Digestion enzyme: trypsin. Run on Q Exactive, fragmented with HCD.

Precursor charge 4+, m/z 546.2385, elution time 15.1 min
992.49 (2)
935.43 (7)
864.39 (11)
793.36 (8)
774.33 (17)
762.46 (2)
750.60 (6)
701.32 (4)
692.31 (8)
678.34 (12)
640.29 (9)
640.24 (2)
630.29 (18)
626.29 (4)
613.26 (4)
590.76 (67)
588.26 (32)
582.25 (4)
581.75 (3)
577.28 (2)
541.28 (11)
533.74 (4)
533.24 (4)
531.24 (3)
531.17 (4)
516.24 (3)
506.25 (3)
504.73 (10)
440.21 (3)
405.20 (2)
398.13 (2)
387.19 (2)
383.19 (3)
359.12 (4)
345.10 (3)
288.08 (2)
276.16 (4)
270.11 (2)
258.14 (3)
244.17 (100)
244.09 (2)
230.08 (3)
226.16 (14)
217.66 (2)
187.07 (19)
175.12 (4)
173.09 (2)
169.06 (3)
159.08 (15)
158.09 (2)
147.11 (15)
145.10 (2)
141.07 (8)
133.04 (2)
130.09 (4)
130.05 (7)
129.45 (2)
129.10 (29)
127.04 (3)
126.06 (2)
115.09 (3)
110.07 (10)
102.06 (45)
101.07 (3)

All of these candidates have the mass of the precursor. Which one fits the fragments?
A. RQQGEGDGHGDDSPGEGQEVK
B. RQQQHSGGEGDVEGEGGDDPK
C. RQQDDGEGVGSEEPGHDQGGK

Pick B, RQQQHSGGEGDVEGEGGDDPK.

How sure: fairly confident, 90%
What each peak is:
101.07,Imm-Q
102.06,Imm-E
110.07,Imm-H
129.10,y1-H2O
130.09,y1-NH3
147.11,y1
159.08,internal-GE-CO
169.06,internal-GE-H2O
187.07,internal-GE
226.16,y2-H2O
230.08,internal-GGD
244.09,internal-GGE
244.17,y2
288.08,internal-GDD
345.10,internal-GGDD
359.12,internal-GEGD
383.19,b6++
440.21,b8++
504.73,b9++
531.24,y5
533.24,b10++
533.74,b10++ 13C
541.28,b4
581.75,b11-H2O++
582.25,b11-H2O++ 13C
588.26,y6
590.76,b11++
640.29,b12++
678.34,b5
774.33,y8